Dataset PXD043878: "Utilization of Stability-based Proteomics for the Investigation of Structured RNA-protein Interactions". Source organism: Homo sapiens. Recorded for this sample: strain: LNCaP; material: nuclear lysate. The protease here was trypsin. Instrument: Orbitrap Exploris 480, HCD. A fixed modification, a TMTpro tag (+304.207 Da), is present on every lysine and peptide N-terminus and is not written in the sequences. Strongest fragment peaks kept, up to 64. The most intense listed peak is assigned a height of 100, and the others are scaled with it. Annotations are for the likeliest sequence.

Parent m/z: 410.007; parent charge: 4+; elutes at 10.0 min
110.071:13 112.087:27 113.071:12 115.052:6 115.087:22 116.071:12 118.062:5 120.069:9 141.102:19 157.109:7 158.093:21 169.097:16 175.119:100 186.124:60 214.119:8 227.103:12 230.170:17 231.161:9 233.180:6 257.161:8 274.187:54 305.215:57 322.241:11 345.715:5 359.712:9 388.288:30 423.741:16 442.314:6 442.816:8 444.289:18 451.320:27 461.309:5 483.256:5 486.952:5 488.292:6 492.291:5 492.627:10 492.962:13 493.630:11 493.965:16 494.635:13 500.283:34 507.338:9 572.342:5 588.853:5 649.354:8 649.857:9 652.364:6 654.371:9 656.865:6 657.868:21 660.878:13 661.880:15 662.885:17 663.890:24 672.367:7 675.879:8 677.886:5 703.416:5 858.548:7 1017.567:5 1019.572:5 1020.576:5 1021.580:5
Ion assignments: {"imm R-NH3": 112.087, "y1-H2O": 157.109, "y1-NH3": 158.093, "y1": 175.119, "b1 2+": 231.161, "tag ion": 305.215, "b3 2+": 359.712, "b4 2+": 423.741, "b1": 461.309, "b2-NH3": 572.342, "y7 2+": 588.853}
Likeliest peptide: RQEQIAKR (prob. 0.98)
Molecular formula: C58[13C]14H127N19[15N]4O19
Bonds covered: 4 of 7
From protein: Small ribosomal subunit protein eS6 (RPS6, P62753)
Precursor neutral mass: 1635.999 Da
Order not shown by the fragments: Q2-E3, I5-K7